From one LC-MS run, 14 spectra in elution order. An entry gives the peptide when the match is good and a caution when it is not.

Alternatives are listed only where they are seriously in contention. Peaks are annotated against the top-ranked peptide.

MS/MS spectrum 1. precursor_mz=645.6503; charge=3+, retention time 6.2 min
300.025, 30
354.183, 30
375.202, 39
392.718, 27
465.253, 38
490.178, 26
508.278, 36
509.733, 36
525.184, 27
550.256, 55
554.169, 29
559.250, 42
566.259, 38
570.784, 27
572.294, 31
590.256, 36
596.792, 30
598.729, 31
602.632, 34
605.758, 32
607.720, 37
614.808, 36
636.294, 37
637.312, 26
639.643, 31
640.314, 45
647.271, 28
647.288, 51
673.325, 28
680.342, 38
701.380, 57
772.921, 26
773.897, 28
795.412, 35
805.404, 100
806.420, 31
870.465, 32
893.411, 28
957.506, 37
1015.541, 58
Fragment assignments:
* 805.404 = y7
* 1015.541 = y9
* 508.278 = y9^2
* 795.412 = y15^2
* 602.632 = y17^3
* 490.178 = b5
* 636.294 = b13-NH3^2
* 639.643 = parent-H2O^3
Sequences that fit:
- [Acetyl]-SESGSKSSQPLASKQEKD - 0.90
Calculated monoisotopic mass: 1933.9229 Da | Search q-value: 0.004 | Precursor neutral mass: 1933.929 Da

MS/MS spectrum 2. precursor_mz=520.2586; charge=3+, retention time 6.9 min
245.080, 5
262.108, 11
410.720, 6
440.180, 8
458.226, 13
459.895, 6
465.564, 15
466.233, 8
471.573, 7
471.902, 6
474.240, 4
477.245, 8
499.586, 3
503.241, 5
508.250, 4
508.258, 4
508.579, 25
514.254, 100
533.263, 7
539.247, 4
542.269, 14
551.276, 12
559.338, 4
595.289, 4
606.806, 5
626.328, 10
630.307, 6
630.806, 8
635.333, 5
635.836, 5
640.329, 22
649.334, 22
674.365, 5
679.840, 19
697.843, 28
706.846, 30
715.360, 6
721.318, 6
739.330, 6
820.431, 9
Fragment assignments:
* 262.108 = y2
* 477.245 = y14^3
* 245.080 = y2-NH3
* 514.254 = parent-H2O^3
Sequences that fit:
- EAAFGPGTGPIWLNE - 0.35
- WIHGGGLVVGGASAYD - 0.20
The evidence is split between these peptides.
Precursor neutral mass: 1557.754 Da

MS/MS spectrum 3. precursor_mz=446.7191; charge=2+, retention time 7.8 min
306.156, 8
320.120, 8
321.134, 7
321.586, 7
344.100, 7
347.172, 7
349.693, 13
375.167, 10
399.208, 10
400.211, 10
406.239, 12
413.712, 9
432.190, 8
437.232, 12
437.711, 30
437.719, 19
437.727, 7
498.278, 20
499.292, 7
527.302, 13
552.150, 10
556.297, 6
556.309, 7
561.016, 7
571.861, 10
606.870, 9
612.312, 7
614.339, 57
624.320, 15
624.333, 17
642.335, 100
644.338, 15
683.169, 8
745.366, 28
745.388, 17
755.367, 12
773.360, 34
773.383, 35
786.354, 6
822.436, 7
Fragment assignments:
* 399.208 = b5
* 498.278 = b6
* 642.335 = b8
* 773.383 = b9
* 624.320 = b8-H2O
* 755.367 = b9-H2O
* 614.339 = a8
* 437.711 = parent-H2O^2
* 375.167 = int VGSM
Sequences that fit:
- RGGAGVGSMT - 0.85
Calculated monoisotopic mass: 891.4233 Da | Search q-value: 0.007 | Precursor neutral mass: 891.424 Da

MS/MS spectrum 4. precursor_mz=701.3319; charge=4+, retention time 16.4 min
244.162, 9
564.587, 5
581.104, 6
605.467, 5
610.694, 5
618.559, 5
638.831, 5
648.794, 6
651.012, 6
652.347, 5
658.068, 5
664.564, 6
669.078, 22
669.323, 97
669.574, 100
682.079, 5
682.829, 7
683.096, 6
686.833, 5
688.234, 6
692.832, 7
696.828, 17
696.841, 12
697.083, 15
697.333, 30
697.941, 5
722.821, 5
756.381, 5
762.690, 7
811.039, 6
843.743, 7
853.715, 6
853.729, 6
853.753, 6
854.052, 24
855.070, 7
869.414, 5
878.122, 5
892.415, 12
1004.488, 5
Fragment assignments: no assignments
Sequences that fit: none found
Precursor neutral mass: 2801.298 Da

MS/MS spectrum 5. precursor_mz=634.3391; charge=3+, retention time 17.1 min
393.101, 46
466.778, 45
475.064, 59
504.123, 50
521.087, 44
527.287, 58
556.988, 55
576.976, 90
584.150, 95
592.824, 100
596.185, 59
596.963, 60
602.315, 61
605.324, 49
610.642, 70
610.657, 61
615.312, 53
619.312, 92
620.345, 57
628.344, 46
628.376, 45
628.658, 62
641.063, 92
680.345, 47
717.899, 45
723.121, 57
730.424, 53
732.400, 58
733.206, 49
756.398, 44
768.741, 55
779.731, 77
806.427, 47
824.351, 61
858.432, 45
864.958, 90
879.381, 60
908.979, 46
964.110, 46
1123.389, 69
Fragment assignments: no assignments
Sequences that fit: no peptide assigned
Precursor neutral mass: 1899.995 Da

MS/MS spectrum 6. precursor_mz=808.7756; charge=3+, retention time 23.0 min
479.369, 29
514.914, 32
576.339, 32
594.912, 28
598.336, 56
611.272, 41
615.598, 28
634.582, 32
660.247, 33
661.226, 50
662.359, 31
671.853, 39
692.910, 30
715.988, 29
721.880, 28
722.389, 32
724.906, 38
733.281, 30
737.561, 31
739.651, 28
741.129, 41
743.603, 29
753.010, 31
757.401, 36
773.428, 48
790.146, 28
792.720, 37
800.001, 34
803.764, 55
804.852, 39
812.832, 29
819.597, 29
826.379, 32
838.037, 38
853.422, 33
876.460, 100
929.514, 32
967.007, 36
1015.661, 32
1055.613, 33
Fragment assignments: no assignments
Sequences that fit: unidentified
Precursor neutral mass: 2423.305 Da

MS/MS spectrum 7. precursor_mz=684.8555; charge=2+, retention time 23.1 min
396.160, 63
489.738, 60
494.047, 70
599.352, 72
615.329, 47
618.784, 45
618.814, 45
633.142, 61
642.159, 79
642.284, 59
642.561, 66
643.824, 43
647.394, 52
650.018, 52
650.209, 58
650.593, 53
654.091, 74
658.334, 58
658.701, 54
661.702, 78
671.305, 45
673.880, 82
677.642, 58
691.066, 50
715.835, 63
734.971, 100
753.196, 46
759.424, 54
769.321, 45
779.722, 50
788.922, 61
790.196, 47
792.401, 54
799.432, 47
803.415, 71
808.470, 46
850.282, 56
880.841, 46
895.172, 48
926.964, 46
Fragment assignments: no assignments
Sequences that fit: no reliable match
Precursor neutral mass: 1367.696 Da

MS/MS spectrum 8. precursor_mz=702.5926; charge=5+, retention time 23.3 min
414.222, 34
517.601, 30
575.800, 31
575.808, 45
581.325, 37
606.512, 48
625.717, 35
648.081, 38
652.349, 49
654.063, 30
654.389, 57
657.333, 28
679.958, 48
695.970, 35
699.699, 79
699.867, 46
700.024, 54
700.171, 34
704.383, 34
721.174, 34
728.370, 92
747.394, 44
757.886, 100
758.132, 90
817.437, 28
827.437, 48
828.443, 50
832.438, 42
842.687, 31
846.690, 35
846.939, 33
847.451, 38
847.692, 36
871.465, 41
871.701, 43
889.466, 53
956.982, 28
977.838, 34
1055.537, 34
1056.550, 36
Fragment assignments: no assignments
Sequences that fit: not identified
Precursor neutral mass: 3507.927 Da

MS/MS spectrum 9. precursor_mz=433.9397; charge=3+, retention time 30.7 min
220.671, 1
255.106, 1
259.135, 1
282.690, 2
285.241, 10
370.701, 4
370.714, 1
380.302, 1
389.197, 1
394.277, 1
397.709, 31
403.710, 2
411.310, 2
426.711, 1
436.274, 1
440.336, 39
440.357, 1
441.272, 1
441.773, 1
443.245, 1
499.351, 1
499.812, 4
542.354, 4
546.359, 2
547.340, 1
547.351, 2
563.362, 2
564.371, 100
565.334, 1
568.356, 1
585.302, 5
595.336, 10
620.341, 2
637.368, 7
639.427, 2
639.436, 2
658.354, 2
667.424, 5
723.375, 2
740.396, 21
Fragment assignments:
* 658.354 = b6
* 499.812 = b9^2
* 547.340 = b10-H2O^2
Sequences that fit:
- SRVEVSKVLILG - 0.60
Precursor neutral mass: 1298.797 Da

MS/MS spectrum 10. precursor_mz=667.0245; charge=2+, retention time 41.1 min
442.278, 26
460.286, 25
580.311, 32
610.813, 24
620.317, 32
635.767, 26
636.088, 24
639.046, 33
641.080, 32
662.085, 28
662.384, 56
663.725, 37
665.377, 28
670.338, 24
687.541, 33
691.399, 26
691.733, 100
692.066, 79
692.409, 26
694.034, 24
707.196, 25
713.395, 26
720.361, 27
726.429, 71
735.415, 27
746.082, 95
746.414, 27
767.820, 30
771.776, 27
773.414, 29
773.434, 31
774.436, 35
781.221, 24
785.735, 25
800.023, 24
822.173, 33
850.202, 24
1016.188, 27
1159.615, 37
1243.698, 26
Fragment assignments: no assignments
Sequences that fit: none found
Precursor neutral mass: 1332.034 Da

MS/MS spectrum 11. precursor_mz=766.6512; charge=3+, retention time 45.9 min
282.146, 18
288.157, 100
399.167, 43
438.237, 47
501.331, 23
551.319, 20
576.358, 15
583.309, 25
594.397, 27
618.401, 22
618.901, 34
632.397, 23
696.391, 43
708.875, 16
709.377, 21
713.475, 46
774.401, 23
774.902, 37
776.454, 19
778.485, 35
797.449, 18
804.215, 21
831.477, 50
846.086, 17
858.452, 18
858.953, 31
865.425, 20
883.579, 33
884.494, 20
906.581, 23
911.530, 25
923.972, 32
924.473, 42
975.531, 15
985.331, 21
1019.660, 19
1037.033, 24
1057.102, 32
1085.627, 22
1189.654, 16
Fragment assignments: no assignments
Sequences that fit: not identified
Precursor neutral mass: 2296.932 Da

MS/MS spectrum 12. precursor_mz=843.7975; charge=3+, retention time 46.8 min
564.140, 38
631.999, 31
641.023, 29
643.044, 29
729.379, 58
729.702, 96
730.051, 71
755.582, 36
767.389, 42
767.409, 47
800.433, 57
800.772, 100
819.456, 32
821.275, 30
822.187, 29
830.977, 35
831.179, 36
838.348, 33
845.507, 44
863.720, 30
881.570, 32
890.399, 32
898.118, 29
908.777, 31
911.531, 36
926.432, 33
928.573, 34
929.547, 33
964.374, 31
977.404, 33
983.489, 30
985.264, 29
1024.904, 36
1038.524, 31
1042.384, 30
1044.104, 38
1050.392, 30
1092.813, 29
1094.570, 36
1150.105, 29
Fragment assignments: no assignments
Sequences that fit: none found
Precursor neutral mass: 2528.371 Da

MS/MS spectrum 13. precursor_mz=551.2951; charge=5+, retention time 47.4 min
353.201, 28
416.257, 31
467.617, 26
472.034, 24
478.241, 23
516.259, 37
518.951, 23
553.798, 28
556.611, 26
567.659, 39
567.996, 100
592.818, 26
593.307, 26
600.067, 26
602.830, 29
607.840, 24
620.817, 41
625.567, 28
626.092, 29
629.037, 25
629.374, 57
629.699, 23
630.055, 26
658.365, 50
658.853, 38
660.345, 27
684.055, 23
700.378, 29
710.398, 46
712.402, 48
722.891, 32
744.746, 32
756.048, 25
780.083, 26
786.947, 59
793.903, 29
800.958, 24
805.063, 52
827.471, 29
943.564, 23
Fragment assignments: no assignments
Sequences that fit: unknown
Precursor neutral mass: 2751.439 Da

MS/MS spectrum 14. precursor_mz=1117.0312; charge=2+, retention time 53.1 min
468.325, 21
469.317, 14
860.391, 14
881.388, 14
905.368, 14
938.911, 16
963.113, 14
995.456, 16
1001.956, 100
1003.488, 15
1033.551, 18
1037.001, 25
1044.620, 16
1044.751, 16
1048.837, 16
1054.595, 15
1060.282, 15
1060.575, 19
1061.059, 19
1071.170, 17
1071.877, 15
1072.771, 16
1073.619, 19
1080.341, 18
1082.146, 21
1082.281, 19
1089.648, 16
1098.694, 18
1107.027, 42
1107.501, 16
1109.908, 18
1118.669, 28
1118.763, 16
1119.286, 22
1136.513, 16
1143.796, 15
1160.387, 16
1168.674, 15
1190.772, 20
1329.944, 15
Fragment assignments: no assignments
Sequences that fit: unidentified
Precursor neutral mass: 2232.048 Da

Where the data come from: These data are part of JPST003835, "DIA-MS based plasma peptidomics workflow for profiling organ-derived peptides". Sample species: Mus musculus. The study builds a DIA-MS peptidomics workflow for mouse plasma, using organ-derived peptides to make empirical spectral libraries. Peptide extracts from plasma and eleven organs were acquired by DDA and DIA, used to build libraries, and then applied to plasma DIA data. Experimental condition: material: liver; extract: endogenous peptide extract. No protease was used to prepare these peptides. Acquired on timsTOF HT.